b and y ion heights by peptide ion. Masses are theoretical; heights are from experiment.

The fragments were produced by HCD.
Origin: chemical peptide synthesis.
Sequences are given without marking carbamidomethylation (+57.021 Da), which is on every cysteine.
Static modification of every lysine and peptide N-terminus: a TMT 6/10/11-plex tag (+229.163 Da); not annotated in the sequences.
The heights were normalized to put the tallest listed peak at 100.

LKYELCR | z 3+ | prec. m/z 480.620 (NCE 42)
175.119	61	y1
335.150	9	y2
343.254	20	b1
350.760	27	b2^2+
432.291	30	b3^2+
448.234	32	y3
496.813	100	b4^2+
549.302	15	y6^2+
553.355	10	b5^2+
577.276	8	y4
740.340	14	y5
992.618	2	b4

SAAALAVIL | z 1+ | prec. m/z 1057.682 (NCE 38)
245.186	1	y2
317.202	15	b1
388.239	26	b2
459.276	58	b3
530.314	100	b4
643.398	80	b5
670.450	1	y7
714.435	87	b6
813.503	24	b7
926.587	3	b8

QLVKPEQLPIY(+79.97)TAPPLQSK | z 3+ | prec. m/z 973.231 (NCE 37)
358.229	13	b1
376.276	27	y1
401.255	7	y5^2+
449.782	51	y6^2+
463.308	20	y2
464.323	22	b4^2+
471.313	12	b2
570.381	13	b3
577.371	20	b6^2+
591.366	20	y3
641.400	62	b7^2+
697.942	63	b8^2+
704.450	8	y4
746.469	9	b9^2+
762.407	2	y11^2+
801.503	28	y5
803.011	20	b10^2+
898.556	100	y6
924.525	9	b11^2+
927.639	21	b4
969.593	12	y7
975.049	4	b12^2+
1010.568	3	b13^2+
1070.641	6	y8
1153.734	3	b6
1281.793	9	b7
1313.670	4	y9
1394.877	10	b8
1523.807	5	y11

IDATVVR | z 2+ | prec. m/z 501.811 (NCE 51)
175.119	100	y1
274.187	9	y2
343.254	19	b1
373.256	5	y3
458.281	89	b2
474.303	3	y4
529.318	52	b3
545.341	22	y5
630.366	29	b4
660.367	4	y6
729.434	2	b5

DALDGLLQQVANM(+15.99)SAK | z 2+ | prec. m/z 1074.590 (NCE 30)
345.197	26	b1
376.276	29	y1
416.234	17	b2
447.313	15	y2
529.318	22	b3
534.345	17	y3
644.345	100	b4
681.380	6	y4
701.367	14	b5
795.423	10	y5
814.451	33	b6
866.460	16	y6
927.535	25	b7
965.529	8	y7
1055.593	19	b8
1093.587	8	y8
1183.652	13	b9
1221.646	7	y9
1282.720	12	b10
1334.730	6	y10
1353.758	6	b11
1467.800	3	b12
1504.835	11	y12
1619.862	3	y13
1772.905	1	b15
1803.984	1	y15

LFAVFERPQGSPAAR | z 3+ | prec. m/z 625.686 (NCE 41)
175.119	100	y1
207.627	2	y4^2+
246.156	6	y2
317.193	3	y3
343.254	43	b1
392.209	11	y8^2+
414.246	21	y4
470.260	23	y9^2+
490.323	35	b2
501.278	7	y5
534.781	4	y10^2+
546.824	12	b7^2+
558.299	27	y6
561.360	73	b3
608.315	6	y11^2+
657.849	6	y12^2+
660.428	55	b4
686.358	13	y7
687.890	10	b10^2+
693.368	10	y13^2+
731.406	24	b11^2+
766.902	23	y14^2+
779.933	3	b12^2+
783.411	72	y8
807.497	14	b5
815.451	13	b13^2+
850.970	6	b14^2+
936.539	9	b6
939.512	1	y9